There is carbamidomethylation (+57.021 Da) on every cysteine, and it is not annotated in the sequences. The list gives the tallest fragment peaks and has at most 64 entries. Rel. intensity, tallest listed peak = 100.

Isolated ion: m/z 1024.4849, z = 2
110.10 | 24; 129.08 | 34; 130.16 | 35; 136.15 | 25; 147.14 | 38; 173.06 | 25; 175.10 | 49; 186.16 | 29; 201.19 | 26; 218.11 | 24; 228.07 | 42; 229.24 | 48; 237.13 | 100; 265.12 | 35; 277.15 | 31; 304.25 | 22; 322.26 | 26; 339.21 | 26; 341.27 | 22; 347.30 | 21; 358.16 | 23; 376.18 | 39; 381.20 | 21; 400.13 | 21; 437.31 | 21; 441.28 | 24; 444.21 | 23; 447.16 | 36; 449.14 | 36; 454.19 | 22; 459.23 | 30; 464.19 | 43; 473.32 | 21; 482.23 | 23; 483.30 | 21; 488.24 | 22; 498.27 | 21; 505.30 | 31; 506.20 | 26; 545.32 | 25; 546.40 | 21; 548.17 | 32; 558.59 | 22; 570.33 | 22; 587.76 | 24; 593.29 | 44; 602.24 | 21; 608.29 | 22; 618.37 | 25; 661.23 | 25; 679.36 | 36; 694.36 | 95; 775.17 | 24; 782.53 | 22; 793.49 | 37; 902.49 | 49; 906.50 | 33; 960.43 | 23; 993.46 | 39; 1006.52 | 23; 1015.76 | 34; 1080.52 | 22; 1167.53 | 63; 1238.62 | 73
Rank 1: TYGCGSAIASSSLVTEW(+31.99)VK (prob. 0.90)
Modified residues: dioxidation on W17
Chemical formula: C88H138N22O32S
Calculated mass: 2046.9568 Da
Precursor mass error: -0.8 ppm
Explained intensity: 41%
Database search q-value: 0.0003
Observed mass: 2046.955 Da
Residues whose order the peaks leave open: T1-Y2, G5-I8, E16-V18
Identified fragments:
  129.08 y1-H2O
  136.15 Imm-Y
  147.14 y1
  237.13 a2
  265.12 b2
  304.25 b3-H2O
  322.26 b3
  454.19 a4
  464.19 y3 or b4-H2O
  482.23 b4
  593.29 y4
  608.29 b6-H2O
  694.36 y5
  793.49 y6
  906.50 y7
  993.46 y8
  1015.76 precursor-H2O++
  1080.52 y9
  1167.53 y10
  1238.62 y11

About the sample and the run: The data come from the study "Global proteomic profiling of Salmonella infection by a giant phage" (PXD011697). Conditions of this sample: organism: Salmonella enterica serovar Typhimurium; material: cells; medium: M9CA medium with glucose. The enzyme used for digestion was trypsin. Spectrometer: Orbitrap Fusion Lumos. Fragment m/z values are accurate only to about 0.5.